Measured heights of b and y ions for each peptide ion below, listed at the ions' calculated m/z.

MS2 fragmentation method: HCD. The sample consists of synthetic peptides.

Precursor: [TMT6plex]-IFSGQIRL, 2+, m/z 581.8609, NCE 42
132.102	70	y(1)
288.203	170	y(2)
343.254	789	b(1)
401.287	80	y(3)
490.323	390	b(2)
516.314	180	b(7)^2
529.346	50	y(4)
577.355	410	b(3)
586.367	100	y(5)
634.376	549	b(4)
673.399	200	y(6)
762.435	999	b(5)
820.468	719	y(7)
875.519	170	b(6)

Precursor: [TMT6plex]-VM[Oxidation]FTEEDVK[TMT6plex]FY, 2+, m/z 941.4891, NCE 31
329.239	571	b(1)
476.274	143	b(2)
686.407	428	y(3)
777.418	571	b(9)^2
785.476	999	y(4)
850.952	428	b(10)^2
900.503	571	y(5)
1029.545	285	y(6)
1097.502	428	b(7)
1158.588	285	y(7)
1259.636	285	y(8)
1406.704	285	y(9)

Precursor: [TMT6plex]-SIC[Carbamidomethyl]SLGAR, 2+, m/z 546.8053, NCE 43
175.119	999	y(1)
246.156	60	y(2)
303.178	130	y(3)
317.202	470	b(1)
416.262	130	y(4)
430.286	330	b(2)
503.294	160	y(5)
590.317	420	b(3)
663.324	210	y(6)
677.349	689	b(4)
776.408	150	y(7)
790.433	170	b(5)
847.455	330	b(6)

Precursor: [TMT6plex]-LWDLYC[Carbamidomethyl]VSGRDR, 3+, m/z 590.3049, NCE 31
175.119	39	y(1)
252.138	2	y(4)^2
290.146	2	y(2)
295.654	3	y(5)^2
343.254	9	b(1)
345.188	5	y(6)^2
425.203	6	y(7)^2
503.268	2	y(4)
506.735	5	y(8)^2
529.334	3	b(2)
563.277	77	y(9)^2
590.300	999	y(5)
620.791	4	y(10)^2
644.361	62	b(3)
689.369	4	y(6)
713.830	15	y(11)^2
740.384	3	b(10)^2
757.445	37	b(4)
797.898	56	b(11)^2
849.400	5	y(7)
920.508	22	b(5)
1012.463	1	y(8)
1080.539	8	b(6)
1179.607	1	b(7)

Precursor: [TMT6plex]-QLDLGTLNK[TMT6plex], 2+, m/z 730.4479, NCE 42
358.229	999	b(1)
376.276	360	y(1)
471.313	200	b(2)
490.319	270	y(2)
586.340	789	b(3)
603.403	120	y(3)
699.424	110	b(4)
704.450	60	y(4)
756.445	110	b(5)
761.472	130	y(5)
857.493	90	b(6)
874.556	130	y(6)
970.577	30	b(7)
989.583	50	y(7)
1084.620	30	b(8)
1102.667	50	y(8)

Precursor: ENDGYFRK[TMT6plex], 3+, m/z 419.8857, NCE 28
266.692	310	y(2)^2
340.226	999	y(3)^2
376.276	170	y(1)
421.758	460	y(4)^2
450.269	709	y(5)^2
507.782	779	y(6)^2
564.804	190	y(7)^2